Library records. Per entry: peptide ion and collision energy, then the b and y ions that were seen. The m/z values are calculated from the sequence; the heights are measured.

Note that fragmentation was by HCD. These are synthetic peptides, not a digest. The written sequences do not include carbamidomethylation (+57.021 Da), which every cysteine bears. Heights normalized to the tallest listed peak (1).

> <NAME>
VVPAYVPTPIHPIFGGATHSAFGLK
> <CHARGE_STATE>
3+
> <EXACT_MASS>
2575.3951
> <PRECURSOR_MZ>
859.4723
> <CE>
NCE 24
| m/z | RA | annotation |
| --- | --- | --- |
| 199.144 | 0.056 | b(2) |
| 367.234 | 0.011 | b(4) |
| 530.297 | 0.078 | b(5) |
| 629.366 | 0.067 | b(6) |
| 701.878 | 0.044 | y(14)++ |
| 770.407 | 0.022 | y(15)++ |
| 875.475 | 0.067 | y(17)++ |
| 925.999 | 0.011 | y(18)++ |
| 974.526 | 1.000 | y(19)++ |
| 1024.060 | 0.144 | y(20)++ |
| 1045.542 | 0.022 | y(11) |
| 1105.591 | 0.133 | y(21)++ |
| 1141.110 | 0.044 | y(22)++ |
| 1189.636 | 0.144 | y(23)++ |
| 1192.611 | 0.011 | y(12) |
| 1402.748 | 0.044 | y(14) |

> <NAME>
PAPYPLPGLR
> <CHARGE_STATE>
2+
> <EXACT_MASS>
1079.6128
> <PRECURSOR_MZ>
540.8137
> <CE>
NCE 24
| m/z | RA | annotation |
| --- | --- | --- |
| 169.097 | 0.150 | b(2) |
| 266.150 | 0.020 | b(3) |
| 326.711 | 0.060 | y(6)++ |
| 408.242 | 0.030 | y(7)++ |
| 429.213 | 0.060 | b(4) |
| 442.277 | 0.040 | y(4) |
| 456.769 | 1.000 | y(8)++ |
| 492.287 | 0.100 | y(9)++ |
| 555.361 | 0.010 | y(5) |
| 652.414 | 0.580 | y(6) |
| 815.477 | 0.040 | y(7) |
| 912.530 | 0.310 | y(8) |
| 983.567 | 0.020 | y(9) |

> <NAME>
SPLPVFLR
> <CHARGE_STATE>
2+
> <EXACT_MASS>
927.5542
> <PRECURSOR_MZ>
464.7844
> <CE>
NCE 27
| m/z | RA | annotation |
| --- | --- | --- |
| 175.119 | 0.020 | y(1) |
| 185.092 | 0.240 | b(2) |
| 298.176 | 0.130 | b(3) |
| 316.200 | 0.220 | y(5)++ |
| 372.742 | 0.060 | y(6)++ |
| 421.268 | 0.030 | y(7)++ |
| 435.271 | 0.040 | y(3) |
| 534.340 | 0.050 | y(4) |
| 631.393 | 1.000 | y(5) |
| 744.477 | 0.140 | y(6) |

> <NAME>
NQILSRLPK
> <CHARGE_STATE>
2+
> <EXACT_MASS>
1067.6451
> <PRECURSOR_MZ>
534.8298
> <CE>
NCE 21
| m/z | RA | annotation |
| --- | --- | --- |
| 243.109 | 1.000 | b(2) |
| 244.166 | 0.544 | y(2) |
| 356.193 | 0.529 | b(3) |
| 356.709 | 0.059 | b(6)++ |
| 357.250 | 0.029 | y(3) |
| 413.779 | 0.088 | y(7)++ |
| 461.777 | 0.029 | b(8)++ |
| 469.277 | 0.088 | b(4) |
| 477.808 | 0.162 | y(8)++ |
| 513.351 | 0.029 | y(4) |
| 600.383 | 0.397 | y(5) |
| 712.410 | 0.029 | b(6) |
| 713.467 | 0.838 | y(6) |
| 825.494 | 0.647 | b(7) |
| 826.551 | 1.000 | y(7) |

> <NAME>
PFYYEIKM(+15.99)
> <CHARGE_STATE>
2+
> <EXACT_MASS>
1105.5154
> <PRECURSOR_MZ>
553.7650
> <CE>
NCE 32
| m/z | RA | annotation |
| --- | --- | --- |
| 166.053 | 0.470 | y(1) |
| 245.128 | 1.000 | b(2) |
| 294.148 | 0.800 | y(2) |
| 407.232 | 0.440 | y(3) |
| 408.192 | 0.340 | b(3) |
| 536.275 | 0.190 | y(4) |
| 571.255 | 0.100 | b(4) |
| 699.338 | 0.400 | y(5) |
| 700.298 | 0.330 | b(5) |
| 813.382 | 0.070 | b(6) |
| 862.401 | 0.610 | y(6) |
| 941.477 | 0.020 | b(7) |
| 1009.470 | 0.310 | y(7) |

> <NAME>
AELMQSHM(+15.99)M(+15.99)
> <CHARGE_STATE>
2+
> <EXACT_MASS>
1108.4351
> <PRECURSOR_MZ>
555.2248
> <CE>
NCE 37
| m/z | RA | annotation |
| --- | --- | --- |
| 166.053 | 0.110 | y(1) |
| 201.087 | 1.000 | b(2) |
| 313.089 | 0.180 | y(2) |
| 314.171 | 0.230 | b(3) |
| 398.643 | 0.030 | y(6)++ |
| 450.148 | 0.160 | y(3) |
| 537.180 | 0.220 | y(4) |
| 665.238 | 0.140 | y(5) |
| 796.279 | 0.230 | y(6) |
| 909.363 | 0.090 | y(7) |

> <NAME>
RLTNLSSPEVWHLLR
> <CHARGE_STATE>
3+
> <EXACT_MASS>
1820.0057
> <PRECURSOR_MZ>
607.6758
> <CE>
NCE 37
| m/z | RA | annotation |
| --- | --- | --- |
| 175.119 | 0.450 | y(1) |
| 269.677 | 0.280 | y(4)++ |
| 288.203 | 0.180 | y(2) |
| 299.687 | 0.040 | b(5)++ |
| 343.203 | 0.020 | b(6)++ |
| 362.716 | 0.120 | y(5)++ |
| 371.240 | 0.070 | b(3) |
| 401.287 | 0.420 | y(3) |
| 412.250 | 0.060 | y(6)++ |
| 476.772 | 0.020 | y(7)++ |
| 485.283 | 0.830 | b(4) |
| 525.298 | 0.150 | y(8)++ |
| 538.346 | 0.910 | y(4) |
| 568.814 | 0.030 | y(9)++ |
| 598.367 | 0.340 | b(5) |
| 642.341 | 0.030 | b(11)++ |
| 685.399 | 0.250 | b(6) |
| 710.870 | 0.010 | b(12)++ |
| 724.425 | 1.000 | y(5) |
| 772.431 | 0.550 | b(7) |
| 823.494 | 0.500 | y(6) |
| 952.536 | 0.310 | y(7) |
| 998.527 | 0.600 | b(9) |
| 1049.589 | 0.460 | y(8) |
| 1097.595 | 0.120 | b(10) |
| 1136.621 | 0.110 | y(9) |
| 1223.653 | 0.050 | y(10) |
| 1283.674 | 0.070 | b(11) |

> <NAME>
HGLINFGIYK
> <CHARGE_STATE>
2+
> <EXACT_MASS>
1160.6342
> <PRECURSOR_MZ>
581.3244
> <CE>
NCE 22
| m/z | RA | annotation |
| --- | --- | --- |
| 147.113 | 0.330 | y(1) |
| 195.088 | 0.720 | b(2) |
| 308.172 | 0.420 | b(3) |
| 310.176 | 0.740 | y(2) |
| 370.198 | 0.080 | b(7)++ |
| 421.256 | 0.250 | b(4) |
| 423.260 | 0.040 | y(3) |
| 426.740 | 0.050 | b(8)++ |
| 480.282 | 0.070 | y(4) |
| 508.272 | 0.030 | b(9)++ |
| 512.795 | 0.020 | y(9)++ |
| 535.299 | 0.090 | b(5) |
| 627.350 | 0.070 | y(5) |
| 682.367 | 0.070 | b(6) |
| 739.389 | 0.250 | b(7) |
| 741.393 | 0.290 | y(6) |
| 852.473 | 0.750 | b(8) |
| 854.477 | 0.490 | y(7) |
| 967.561 | 0.560 | y(8) |
| 1015.536 | 0.320 | b(9) |
| 1024.583 | 1.000 | y(9) |

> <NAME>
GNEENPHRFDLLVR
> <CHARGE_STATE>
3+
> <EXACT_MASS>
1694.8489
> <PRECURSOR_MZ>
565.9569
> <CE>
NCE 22
| m/z | RA | annotation |
| --- | --- | --- |
| 172.072 | 0.250 | b(2) |
| 175.119 | 0.060 | y(1) |
| 274.187 | 0.010 | y(2) |
| 301.114 | 0.130 | b(3) |
| 387.271 | 0.020 | y(3) |
| 430.157 | 0.090 | b(4) |
| 459.780 | 0.280 | y(7)++ |
| 467.710 | 0.180 | b(8)++ |
| 500.355 | 0.120 | y(4) |
| 528.309 | 0.070 | y(8)++ |
| 541.244 | 0.100 | b(9)++ |
| 544.200 | 0.080 | b(5) |
| 576.835 | 0.980 | y(9)++ |
| 598.758 | 0.150 | b(10)++ |
| 615.382 | 0.060 | y(5) |
| 633.857 | 0.650 | y(10)++ |
| 655.300 | 0.050 | b(11)++ |
| 698.378 | 0.680 | y(11)++ |
| 711.842 | 0.050 | b(12)++ |
| 761.376 | 0.030 | b(13)++ |
| 762.451 | 0.120 | y(6) |
| 762.900 | 1.000 | y(12)++ |
| 778.311 | 0.090 | b(7) |